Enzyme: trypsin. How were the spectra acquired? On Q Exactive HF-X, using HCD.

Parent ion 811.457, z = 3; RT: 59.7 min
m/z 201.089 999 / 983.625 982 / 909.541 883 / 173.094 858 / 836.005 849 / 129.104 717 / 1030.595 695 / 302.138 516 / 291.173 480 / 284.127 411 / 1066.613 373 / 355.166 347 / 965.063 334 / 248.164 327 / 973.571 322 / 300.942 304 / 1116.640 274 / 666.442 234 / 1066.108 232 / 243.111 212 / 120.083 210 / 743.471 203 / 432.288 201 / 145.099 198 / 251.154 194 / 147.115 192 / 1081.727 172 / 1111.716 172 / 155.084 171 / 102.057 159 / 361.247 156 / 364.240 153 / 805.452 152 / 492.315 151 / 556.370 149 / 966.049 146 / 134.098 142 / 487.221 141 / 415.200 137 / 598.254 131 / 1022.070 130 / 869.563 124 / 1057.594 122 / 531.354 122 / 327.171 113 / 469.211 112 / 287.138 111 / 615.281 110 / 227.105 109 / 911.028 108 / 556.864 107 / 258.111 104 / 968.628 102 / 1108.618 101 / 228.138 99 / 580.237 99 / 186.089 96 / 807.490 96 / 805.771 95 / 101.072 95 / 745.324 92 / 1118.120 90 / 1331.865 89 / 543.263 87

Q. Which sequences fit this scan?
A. AETANQFGQFNLKPEIIVALTK (confidence 0.99)

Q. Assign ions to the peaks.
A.
* 147.115 = y1
* 248.164 = y2
* 361.247 = y3
* 432.288 = y4
* 531.354 = y5
* 983.625 = y9
* 492.315 = y9++
* 1111.716 = y10
* 556.370 = y10++
* 743.471 = y13++
* 807.490 = y14++
* 836.005 = y15++
* 909.541 = y16++
* 973.571 = y17++
* 1030.595 = y18++
* 1066.108 = y19++
* 1116.640 = y20++
* 201.089 = b2
* 302.138 = b3
* 487.221 = b5
* 615.281 = b6
* 129.104 = y1-H2O
* 965.063 = y17-NH3++
* 1057.594 = y19-NH3++
* 284.127 = b3-H2O
* 355.166 = b4-H2O
* 469.211 = b5-H2O
* 598.254 = b6-NH3
* 745.324 = b7-NH3
* 173.094 = a2
* 805.452 = precursor-H2O+++
* 805.771 = precursor-NH3+++
* 186.089 = int AN
* 227.105 = int PE
* 228.138 = int NL
* 243.111 = int NQ
* 287.138 = int TAN
* 415.200 = int TANQ
* 101.072 = imm(Q)
* 102.057 = imm(E)
* 120.083 = imm(F)
* 1066.613 = y19++ 13C

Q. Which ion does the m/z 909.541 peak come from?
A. The signal at m/z 909.541 corresponds to y16++, namely the last 16 residues (FGQFNLKPEIIVALTK), charge 2+.

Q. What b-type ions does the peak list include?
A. b2, b3, b5 and b6.